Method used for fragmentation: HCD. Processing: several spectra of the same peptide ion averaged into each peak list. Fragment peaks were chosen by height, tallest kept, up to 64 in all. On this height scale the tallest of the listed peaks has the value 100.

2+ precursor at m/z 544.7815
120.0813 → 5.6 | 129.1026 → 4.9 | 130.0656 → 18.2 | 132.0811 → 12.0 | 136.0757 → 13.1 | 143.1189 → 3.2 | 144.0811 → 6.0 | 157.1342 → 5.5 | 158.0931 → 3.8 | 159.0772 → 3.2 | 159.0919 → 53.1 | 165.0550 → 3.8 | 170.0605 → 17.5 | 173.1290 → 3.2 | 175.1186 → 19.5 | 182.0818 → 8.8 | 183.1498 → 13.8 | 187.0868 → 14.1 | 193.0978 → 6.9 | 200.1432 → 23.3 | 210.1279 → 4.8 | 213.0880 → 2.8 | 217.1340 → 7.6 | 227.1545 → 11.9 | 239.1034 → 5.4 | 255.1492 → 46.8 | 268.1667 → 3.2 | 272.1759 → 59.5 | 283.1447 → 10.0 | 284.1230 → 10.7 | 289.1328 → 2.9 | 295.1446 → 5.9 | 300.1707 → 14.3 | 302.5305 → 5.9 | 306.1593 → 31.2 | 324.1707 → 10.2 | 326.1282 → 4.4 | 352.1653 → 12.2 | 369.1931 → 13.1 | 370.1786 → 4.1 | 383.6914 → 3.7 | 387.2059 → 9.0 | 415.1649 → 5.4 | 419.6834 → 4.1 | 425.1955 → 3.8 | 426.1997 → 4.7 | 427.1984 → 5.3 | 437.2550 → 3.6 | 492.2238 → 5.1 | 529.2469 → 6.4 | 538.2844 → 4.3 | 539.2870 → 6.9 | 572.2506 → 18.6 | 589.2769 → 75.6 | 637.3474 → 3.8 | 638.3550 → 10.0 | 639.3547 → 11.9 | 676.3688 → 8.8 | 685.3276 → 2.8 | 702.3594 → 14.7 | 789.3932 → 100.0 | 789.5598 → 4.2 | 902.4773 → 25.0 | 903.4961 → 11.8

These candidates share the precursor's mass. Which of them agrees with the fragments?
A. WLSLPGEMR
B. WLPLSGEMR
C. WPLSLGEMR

A fits best. Series b and y, matched ions: 10 for A, 6 for B and 4 for C.

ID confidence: 99%
Assigned peaks: y1-NH3 158.09; imm(W) 159.09; y1 175.12; internal LPG 268.17; a2 272.18; internal PGE 284.12; y2-NH3 289.13; y5(2+) 295.14; b2 300.17; y2 306.16; b3-H2O 369.19; b3 387.21; internal PGEM 415.16; y4 492.22; y5-NH3 572.25; y5 589.28; y6-NH3 685.33; y6 702.36; y7 789.39; y8 902.48; y8 M+1 903.50